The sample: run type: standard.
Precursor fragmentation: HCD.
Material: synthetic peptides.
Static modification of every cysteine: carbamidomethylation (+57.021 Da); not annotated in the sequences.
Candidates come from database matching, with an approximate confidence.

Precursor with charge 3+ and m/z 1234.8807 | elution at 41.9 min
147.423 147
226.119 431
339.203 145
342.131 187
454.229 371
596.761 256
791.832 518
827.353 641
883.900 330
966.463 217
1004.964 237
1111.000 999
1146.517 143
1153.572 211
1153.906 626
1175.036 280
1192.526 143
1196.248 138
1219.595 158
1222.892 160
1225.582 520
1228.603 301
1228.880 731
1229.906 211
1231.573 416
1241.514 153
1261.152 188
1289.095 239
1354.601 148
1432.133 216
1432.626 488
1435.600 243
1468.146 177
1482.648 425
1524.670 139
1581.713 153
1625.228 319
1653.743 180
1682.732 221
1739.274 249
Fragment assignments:
  1192.53 y10
  596.76 y10++
  1435.60 y12
  791.83 y13++
  827.35 y14++
  883.90 y15++
  1004.96 y17++
  1111.00 y19++
  1146.52 y20++
  1175.04 y21++
  1231.57 y22++
  1289.10 y23++
  1432.13 y27++
  1524.67 y30++
  1581.71 y32++
  1625.23 y33++
  1682.73 y34++
  1739.27 y35++
  226.12 b2
  339.20 b3
  454.23 b4
  1241.51 b15
  1354.60 b16
  1482.65 b18
  1228.88 prec-H2O+++
  342.13 internal PDE
  1432.63 y27++ isotope
Likeliest peptide: PQLDSGGGGAGGGDDLGAPDELLAFQDEGEEQDDKSR, 0.90
Mods: none
Molecular formula: C151H232N44O65
Calculated mass: 3701.6201 Da
Bond coverage: 17 of 36